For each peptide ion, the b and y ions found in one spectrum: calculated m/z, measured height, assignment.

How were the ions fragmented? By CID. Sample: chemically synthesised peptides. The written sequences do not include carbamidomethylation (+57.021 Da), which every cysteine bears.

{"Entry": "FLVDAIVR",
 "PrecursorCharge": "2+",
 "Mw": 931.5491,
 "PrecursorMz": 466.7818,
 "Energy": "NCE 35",
 "peakList": [
  {"m_z": 175.1190, "int": 2.0, "label": "y1+"},
  {"m_z": 261.1598, "int": 47.0, "label": "b2+"},
  {"m_z": 274.1874, "int": 4.0, "label": "y2+"},
  {"m_z": 336.7056, "int": 2.0, "label": "y6++"},
  {"m_z": 360.2282, "int": 10.0, "label": "b3+"},
  {"m_z": 387.2714, "int": 6.0, "label": "y3+"},
  {"m_z": 393.2476, "int": 1.0, "label": "y7++"},
  {"m_z": 458.3085, "int": 11.0, "label": "y4+"},
  {"m_z": 475.2551, "int": 2.0, "label": "b4+"},
  {"m_z": 546.2922, "int": 3.0, "label": "b5+"},
  {"m_z": 573.3355, "int": 32.0, "label": "y5+"},
  {"m_z": 659.3763, "int": 2.0, "label": "b6+"},
  {"m_z": 672.4039, "int": 100.0, "label": "y6+"},
  {"m_z": 758.4447, "int": 2.0, "label": "b7+"},
  {"m_z": 785.4880, "int": 3.0, "label": "y7+"}
]}

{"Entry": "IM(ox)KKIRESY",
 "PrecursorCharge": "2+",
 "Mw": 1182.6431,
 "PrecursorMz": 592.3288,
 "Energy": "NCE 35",
 "peakList": [
  {"m_z": 261.1267, "int": 21.0, "label": "b2+"},
  {"m_z": 269.1132, "int": 3.0, "label": "y2+"},
  {"m_z": 389.2217, "int": 14.0, "label": "b3+"},
  {"m_z": 393.7545, "int": 4.0, "label": "b6++"},
  {"m_z": 398.1558, "int": 4.0, "label": "y3+"},
  {"m_z": 458.2758, "int": 20.0, "label": "b7++"},
  {"m_z": 462.2691, "int": 55.0, "label": "y7++"},
  {"m_z": 501.7919, "int": 47.0, "label": "b8++"},
  {"m_z": 517.3167, "int": 13.0, "label": "b4+"},
  {"m_z": 535.7868, "int": 76.0, "label": "y8++"},
  {"m_z": 554.2569, "int": 45.0, "label": "y4+"},
  {"m_z": 630.4008, "int": 24.0, "label": "b5+"},
  {"m_z": 667.3409, "int": 94.0, "label": "y5+"},
  {"m_z": 786.5018, "int": 12.0, "label": "b6+"},
  {"m_z": 795.4359, "int": 87.0, "label": "y6+"},
  {"m_z": 923.5309, "int": 100.0, "label": "y7+"},
  {"m_z": 1070.5663, "int": 2.0, "label": "y8+"}
]}

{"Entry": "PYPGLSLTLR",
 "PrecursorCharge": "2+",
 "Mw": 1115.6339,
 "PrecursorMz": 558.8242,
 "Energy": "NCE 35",
 "peakList": [
  {"m_z": 261.1234, "int": 27.0, "label": "b2+"},
  {"m_z": 389.2507, "int": 1.0, "label": "y3+"},
  {"m_z": 428.7662, "int": 67.0, "label": "y8++"},
  {"m_z": 502.3347, "int": 2.0, "label": "y4+"},
  {"m_z": 510.2979, "int": 7.0, "label": "y9++"},
  {"m_z": 528.2817, "int": 3.0, "label": "b5+"},
  {"m_z": 589.3668, "int": 6.0, "label": "y5+"},
  {"m_z": 702.4509, "int": 2.0, "label": "y6+"},
  {"m_z": 759.4723, "int": 4.0, "label": "y7+"},
  {"m_z": 856.5251, "int": 100.0, "label": "y8+"}
]}

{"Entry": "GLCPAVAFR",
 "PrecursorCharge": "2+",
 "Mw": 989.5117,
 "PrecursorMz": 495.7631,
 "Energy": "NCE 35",
 "peakList": [
  {"m_z": 171.1128, "int": 3.0, "label": "b2+"},
  {"m_z": 175.1190, "int": 2.0, "label": "y1+"},
  {"m_z": 322.1874, "int": 3.0, "label": "y2+"},
  {"m_z": 331.1435, "int": 50.0, "label": "b3+"},
  {"m_z": 393.2245, "int": 11.0, "label": "y3+"},
  {"m_z": 410.7104, "int": 100.0, "label": "y7++"},
  {"m_z": 428.1962, "int": 4.0, "label": "b4+"},
  {"m_z": 467.2524, "int": 19.0, "label": "y8++"},
  {"m_z": 492.2929, "int": 1.0, "label": "y4+"},
  {"m_z": 563.3300, "int": 2.0, "label": "y5+"},
  {"m_z": 598.3018, "int": 10.0, "label": "b6+"},
  {"m_z": 660.3828, "int": 90.0, "label": "y6+"},
  {"m_z": 669.3389, "int": 3.0, "label": "b7+"},
  {"m_z": 816.4073, "int": 2.0, "label": "b8+"},
  {"m_z": 820.4134, "int": 12.0, "label": "y7+"}
]}

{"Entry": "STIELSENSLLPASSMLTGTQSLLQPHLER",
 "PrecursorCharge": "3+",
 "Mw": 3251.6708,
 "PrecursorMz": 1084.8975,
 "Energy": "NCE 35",
 "peakList": [
  {"m_z": 431.2137, "int": 2.0, "label": "b4+"},
  {"m_z": 544.2977, "int": 2.0, "label": "b5+"},
  {"m_z": 651.3573, "int": 14.0, "label": "y5+"},
  {"m_z": 760.3723, "int": 1.0, "label": "b7+"},
  {"m_z": 779.4158, "int": 5.0, "label": "y6+"},
  {"m_z": 874.4153, "int": 1.0, "label": "b8+"},
  {"m_z": 892.4999, "int": 3.0, "label": "y7+"},
  {"m_z": 905.9777, "int": 1.0, "label": "y16++"},
  {"m_z": 949.4937, "int": 2.0, "label": "y17++"},
  {"m_z": 961.4473, "int": 4.0, "label": "b9+"},
  {"m_z": 985.0122, "int": 1.0, "label": "y18++"},
  {"m_z": 1033.5386, "int": 100.0, "label": "y19++"},
  {"m_z": 1074.5314, "int": 2.0, "label": "b10+"},
  {"m_z": 1090.0806, "int": 3.0, "label": "y20++"},
  {"m_z": 1092.6160, "int": 1.0, "label": "y9+"},
  {"m_z": 1146.6227, "int": 22.0, "label": "y21++"},
  {"m_z": 1187.6154, "int": 9.0, "label": "b11+"},
  {"m_z": 1190.1387, "int": 17.0, "label": "y22++"},
  {"m_z": 1247.1602, "int": 27.0, "label": "y23++"},
  {"m_z": 1311.6814, "int": 17.0, "label": "y24++"},
  {"m_z": 1355.7053, "int": 43.0, "label": "b13+"},
  {"m_z": 1378.7438, "int": 3.0, "label": "y12+"},
  {"m_z": 1411.7395, "int": 14.0, "label": "y26++"},
  {"m_z": 1476.2607, "int": 5.0, "label": "y27++"},
  {"m_z": 1479.7914, "int": 2.0, "label": "y13+"}
]}

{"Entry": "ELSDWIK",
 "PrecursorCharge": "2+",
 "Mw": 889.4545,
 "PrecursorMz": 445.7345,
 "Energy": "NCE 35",
 "peakList": [
  {"m_z": 147.1128, "int": 70.6, "label": "y1+"},
  {"m_z": 243.1339, "int": 11.8, "label": "b2+"},
  {"m_z": 260.1969, "int": 78.4, "label": "y2+"},
  {"m_z": 324.6712, "int": 25.5, "label": "y5++"},
  {"m_z": 330.1660, "int": 2.0, "label": "b3+"},
  {"m_z": 381.2133, "int": 2.0, "label": "y6++"},
  {"m_z": 561.3031, "int": 49.0, "label": "y4+"},
  {"m_z": 631.2722, "int": 7.8, "label": "b5+"},
  {"m_z": 648.3351, "int": 100.0, "label": "y5+"},
  {"m_z": 744.3563, "int": 3.9, "label": "b6+"}
]}

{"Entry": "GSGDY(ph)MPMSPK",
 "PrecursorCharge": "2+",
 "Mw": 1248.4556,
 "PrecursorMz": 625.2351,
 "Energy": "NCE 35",
 "peakList": [
  {"m_z": 244.1656, "int": 19.0, "label": "y2+"},
  {"m_z": 317.1092, "int": 8.0, "label": "b4+"},
  {"m_z": 331.1976, "int": 21.0, "label": "y3+"},
  {"m_z": 462.2381, "int": 3.0, "label": "y4+"},
  {"m_z": 467.1841, "int": 2.0, "label": "y7++"},
  {"m_z": 524.6976, "int": 12.0, "label": "y8++"},
  {"m_z": 553.2083, "int": 100.0, "label": "y9++"},
  {"m_z": 559.2908, "int": 85.0, "label": "y5+"},
  {"m_z": 560.1389, "int": 32.0, "label": "b5+"},
  {"m_z": 596.7244, "int": 11.0, "label": "y10++"},
  {"m_z": 690.3314, "int": 32.0, "label": "y6+"},
  {"m_z": 691.1793, "int": 31.0, "label": "b6+"},
  {"m_z": 788.2321, "int": 1.0, "label": "b7+"},
  {"m_z": 919.2726, "int": 11.0, "label": "b8+"},
  {"m_z": 933.3610, "int": 27.0, "label": "y7+"},
  {"m_z": 1006.3046, "int": 16.0, "label": "b9+"},
  {"m_z": 1048.3879, "int": 8.0, "label": "y8+"},
  {"m_z": 1103.3573, "int": 1.0, "label": "b10+"},
  {"m_z": 1105.4094, "int": 10.0, "label": "y9+"}
]}

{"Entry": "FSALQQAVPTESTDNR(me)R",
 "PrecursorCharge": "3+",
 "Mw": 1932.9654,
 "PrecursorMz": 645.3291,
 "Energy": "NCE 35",
 "peakList": [
  {"m_z": 230.1430, "int": 2.0, "label": "y3++"},
  {"m_z": 235.1077, "int": 4.0, "label": "b2+"},
  {"m_z": 287.6564, "int": 17.0, "label": "y4++"},
  {"m_z": 306.1448, "int": 9.0, "label": "b3+"},
  {"m_z": 381.6963, "int": 3.0, "label": "y6++"},
  {"m_z": 419.2289, "int": 11.0, "label": "b4+"},
  {"m_z": 459.2786, "int": 2.0, "label": "y3+"},
  {"m_z": 496.7414, "int": 1.0, "label": "y8++"},
  {"m_z": 545.2678, "int": 39.0, "label": "y9++"},
  {"m_z": 547.2875, "int": 13.0, "label": "b5+"},
  {"m_z": 574.3056, "int": 2.0, "label": "y4+"},
  {"m_z": 594.8020, "int": 46.0, "label": "y10++"},
  {"m_z": 675.3461, "int": 8.0, "label": "b6+"},
  {"m_z": 694.3499, "int": 100.0, "label": "y12++"},
  {"m_z": 746.3832, "int": 4.0, "label": "b7+"},
  {"m_z": 758.3792, "int": 62.0, "label": "y13++"},
  {"m_z": 814.9212, "int": 46.0, "label": "y14++"},
  {"m_z": 845.4516, "int": 10.0, "label": "b8+"},
  {"m_z": 850.4398, "int": 53.0, "label": "y15++"},
  {"m_z": 893.9557, "int": 16.0, "label": "y16++"}
]}